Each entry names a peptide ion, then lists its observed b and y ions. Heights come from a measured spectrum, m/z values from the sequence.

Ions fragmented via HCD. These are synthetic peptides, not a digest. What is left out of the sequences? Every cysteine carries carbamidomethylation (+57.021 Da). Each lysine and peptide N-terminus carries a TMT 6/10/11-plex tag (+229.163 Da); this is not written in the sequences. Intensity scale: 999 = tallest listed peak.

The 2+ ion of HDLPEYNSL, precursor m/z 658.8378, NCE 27
132.102[30] y1
219.134[220] y2
333.177[90] y3
346.700[50] b4^2
367.229[50] b1
411.221[330] b5^2
482.256[290] b2
492.753[290] b6^2
496.240[40] y4
549.775[500] b7^2
593.291[380] b8^2
595.340[999] b3
692.393[30] b4
722.336[140] y6
821.435[410] b5
984.499[250] b6
1098.542[110] b7

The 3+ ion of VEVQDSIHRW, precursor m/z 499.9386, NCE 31
205.097[30] y1
249.632[180] y3^2
306.174[60] y4^2
329.239[130] b1
349.690[60] y5^2
361.198[140] y2
407.204[30] y6^2
458.281[999] b2
471.233[10] y7^2
498.257[749] y3
557.350[759] b3
611.341[260] y4
647.359[40] b9^2
685.408[140] b4
698.373[440] y5
800.435[340] b5
813.400[579] y6
887.467[230] b6
941.459[90] y7
1000.551[40] b7

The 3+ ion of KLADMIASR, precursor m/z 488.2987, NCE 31
175.119[330] y1
262.151[30] y2
294.218[150] b1^2
333.188[40] y3
350.760[150] b2^2
386.278[130] b3^2
443.792[999] b4^2
446.272[60] y4
509.312[440] b5^2
565.854[380] b6^2
577.313[420] y5
601.373[390] b7^2
644.889[260] b8^2
692.340[110] y6
763.377[100] y7
876.461[110] y8
1017.617[20] b5

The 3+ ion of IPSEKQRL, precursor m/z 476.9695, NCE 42
132.102[50] y1
288.203[30] y2
343.254[999] b1
387.263[90] y4^2
416.262[40] y3
440.307[30] b2
451.785[20] y5^2
495.301[50] y6^2
507.323[260] b5^2
527.339[140] b3
543.827[909] y7^2
571.353[140] b6^2
656.382[100] b4
989.594[30] y6
1086.647[110] y7

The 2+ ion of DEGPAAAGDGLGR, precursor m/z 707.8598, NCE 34
175.119[390] y1
232.140[60] y2
345.197[320] b1
402.246[999] y4
474.240[260] b2
531.261[150] b3
574.294[80] y6
645.331[90] y7
699.351[330] b5
716.369[70] y8
770.388[180] b6
841.425[130] b7
884.458[130] y10
941.480[300] y11
1013.474[450] b9
1070.522[300] y12
1183.579[60] b11

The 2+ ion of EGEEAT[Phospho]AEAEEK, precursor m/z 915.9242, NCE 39
359.213[629] b1
376.276[999] y1
416.234[270] b2
505.318[709] y2
545.277[719] b3
634.361[300] y3
674.319[889] b4
705.398[629] y4
745.357[420] b5
834.441[270] y5
905.478[559] y6

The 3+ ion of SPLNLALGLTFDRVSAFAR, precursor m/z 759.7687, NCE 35
175.119[490] y1
246.156[40] y2
317.202[539] b1
403.735[829] y7^2
414.255[20] b2
464.262[30] y4
527.339[120] b3
534.783[30] y9^2
551.294[110] y5
585.307[50] y10^2
641.382[539] b4
650.362[170] y6
670.359[60] y12^2
726.902[70] y13^2
762.420[120] y14^2
806.463[130] y7
814.472[100] b13^2
818.962[90] y15^2
825.503[360] b6
875.984[150] y16^2
907.522[70] b15^2
932.526[80] y17^2
938.587[120] b7
943.041[130] b16^2
981.052[999] y18^2
995.609[180] b8
1016.575[240] b17^2
1052.094[340] b18^2
1108.693[60] b9
1169.606[30] y10
1209.740[30] b10
1452.796[20] y13
1471.836[110] b12

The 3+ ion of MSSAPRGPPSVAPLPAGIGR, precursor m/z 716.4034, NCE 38
175.119[869] y1
232.140[130] y2
285.672[160] y6^2
345.224[80] y3
361.211[300] b1
390.740[40] y8^2
402.246[140] y4
430.237[739] b6^2
448.243[140] b2
458.747[220] b7^2
473.283[80] y5
507.274[110] b8^2
535.275[250] b3
570.336[699] y6
599.316[260] b10^2
606.312[709] b4
616.362[170] y13^2
648.850[430] b11^2
683.420[110] y7
684.369[999] b12^2
703.365[30] b5
732.895[290] b13^2
771.449[120] y16^2
780.473[789] y8
789.437[729] b14^2
806.968[80] y17^2
837.964[40] b15^2
850.484[140] y18^2
851.510[390] y9
859.466[70] b6
873.482[130] b16^2
894.000[310] y19^2
901.993[280] b17^2
950.578[100] y10
958.535[50] b18^2
987.046[130] b19^2
1037.610[90] y11
1134.663[240] y12
1231.716[150] y13
1288.737[180] y14
1367.730[50] b12

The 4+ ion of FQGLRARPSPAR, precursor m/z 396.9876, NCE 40
172.108[40] y3^2
175.119[999] y1
246.156[150] y2
252.149[10] y7^3
264.150[20] y5^2
304.182[30] y8^3
342.201[30] y6^2
343.209[460] y3
353.552[30] b7^3
360.884[20] y10^3
377.239[509] b1
377.720[170] y7^2
385.903[50] b8^3
403.571[50] y11^3
414.914[40] b9^3
416.256[120] b5^2
430.241[180] y4
447.265[210] b10^3
451.774[90] b6^2
505.297[180] b2
527.294[470] y5
529.825[20] b7^2
540.823[20] y10^2
562.319[200] b3
578.351[20] b8^2
604.852[20] y11^2
675.403[90] b4
902.541[20] b6

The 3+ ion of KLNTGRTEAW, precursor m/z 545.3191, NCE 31
205.097[999] y1
276.134[432] y2
294.218[648] b1^2
350.760[459] b2^2
407.781[594] b3^2
458.305[135] b4^2
486.816[243] b5^2
679.911[405] b8^2
715.430[297] b9^2
719.347[297] y6
820.395[324] y7
934.438[567] y8
1047.522[540] y9

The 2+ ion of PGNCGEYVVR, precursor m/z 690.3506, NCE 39
175.119[999] y1
274.187[110] y2
327.223[20] b1
373.256[80] y3
384.244[100] b2
498.287[170] b3
536.319[390] y4
658.318[120] b4
665.362[20] y5
715.339[150] b5
722.383[140] y6
844.382[839] b6
882.414[110] y7
996.457[40] y8
1007.445[509] b7
1053.478[130] y9
1106.514[240] b8
1205.582[200] b9